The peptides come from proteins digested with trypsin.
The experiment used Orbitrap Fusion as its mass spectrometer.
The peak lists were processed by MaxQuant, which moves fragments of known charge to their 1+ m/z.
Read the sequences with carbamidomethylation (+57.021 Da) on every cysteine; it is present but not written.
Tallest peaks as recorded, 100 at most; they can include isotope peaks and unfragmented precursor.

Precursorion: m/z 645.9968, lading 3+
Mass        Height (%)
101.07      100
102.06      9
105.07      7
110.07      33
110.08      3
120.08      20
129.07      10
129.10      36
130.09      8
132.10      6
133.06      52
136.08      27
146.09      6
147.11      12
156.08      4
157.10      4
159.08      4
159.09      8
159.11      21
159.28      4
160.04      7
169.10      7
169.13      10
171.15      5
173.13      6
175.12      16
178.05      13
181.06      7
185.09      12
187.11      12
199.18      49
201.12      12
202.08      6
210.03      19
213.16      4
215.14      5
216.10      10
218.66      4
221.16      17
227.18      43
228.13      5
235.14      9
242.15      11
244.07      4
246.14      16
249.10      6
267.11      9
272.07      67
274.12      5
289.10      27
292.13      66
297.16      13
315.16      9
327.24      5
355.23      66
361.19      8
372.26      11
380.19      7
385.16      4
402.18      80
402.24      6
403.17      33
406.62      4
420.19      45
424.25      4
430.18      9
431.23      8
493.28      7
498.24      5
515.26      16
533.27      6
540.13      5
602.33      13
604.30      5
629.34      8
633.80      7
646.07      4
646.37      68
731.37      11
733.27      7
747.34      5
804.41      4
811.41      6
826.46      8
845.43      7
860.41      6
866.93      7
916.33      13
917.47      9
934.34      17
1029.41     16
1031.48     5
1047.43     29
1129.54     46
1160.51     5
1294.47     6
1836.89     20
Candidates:
- VSQLLEHPDSVEAENLR	secure
Elemental formula: C82H134N24O30
Precursor mass error: -0.6 ppm
Order not shown by the fragments: L4-E6, P8-D9, S10-V11, A13-E14, N15-L16
Marked peaks:
* 175.12 = y1
* 402.24 = y3
* 602.33 = y5
* 731.37 = y6
* 917.47 = y8
* 1129.54 = y10
* 633.80 = y11 2+
* 811.41 = y14 2+
* 1836.89 = y16
* 187.11 = b2
* 315.16 = b3
* 866.93 = y15-NH3 2+
* 169.10 = b2-H2O
* 297.16 = b3-H2O
* 159.11 = a2
* 101.07 = Q immonium
* 102.06 = E immonium
* 110.07 = H immonium